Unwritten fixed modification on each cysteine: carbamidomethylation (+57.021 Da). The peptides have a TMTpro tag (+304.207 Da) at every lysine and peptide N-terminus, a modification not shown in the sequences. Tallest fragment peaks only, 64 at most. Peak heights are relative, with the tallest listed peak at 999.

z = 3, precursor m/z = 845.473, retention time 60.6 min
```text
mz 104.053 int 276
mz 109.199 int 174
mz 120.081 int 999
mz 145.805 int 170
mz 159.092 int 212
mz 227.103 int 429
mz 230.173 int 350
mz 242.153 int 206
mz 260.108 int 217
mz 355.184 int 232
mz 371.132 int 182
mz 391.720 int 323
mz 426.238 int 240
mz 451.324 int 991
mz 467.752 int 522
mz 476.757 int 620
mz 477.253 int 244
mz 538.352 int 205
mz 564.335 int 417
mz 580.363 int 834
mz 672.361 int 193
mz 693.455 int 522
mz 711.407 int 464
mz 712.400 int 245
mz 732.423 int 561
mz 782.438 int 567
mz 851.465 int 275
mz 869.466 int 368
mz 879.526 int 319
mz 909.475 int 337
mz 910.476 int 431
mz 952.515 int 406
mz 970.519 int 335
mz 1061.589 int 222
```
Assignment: ASTFASTMQLAELWLEK (prob. 99%)
Calculated monoisotopic mass: 2533.3747 Da; Intensity explained: 55%; Bonds covered: 9 of 16; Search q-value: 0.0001; Species: Mus musculus; Residues whose order the peaks leave open: A1-T3, M8-L13
Matched peaks:
- y(1)+, 451.324
- y(2)+, 580.363
- y(3)+, 693.455
- y(4)+, 879.526
- b(3)+, 564.335
- b(4)+, 711.407
- b(5)+, 782.438
- b(6)+, 869.466
- b(7)+, 970.519
- b(6)-H2O+, 851.465
- b(7)-H2O+, 952.515
- internal-MQ, 260.108
- immonium M, 104.053
- immonium F, 120.081
- immonium W, 159.092

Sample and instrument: Taxon: Mus musculus. The sample: material: medial prefrontal cortex. Protein cleavage by trypsin. Which instrument? Orbitrap Fusion Lumos.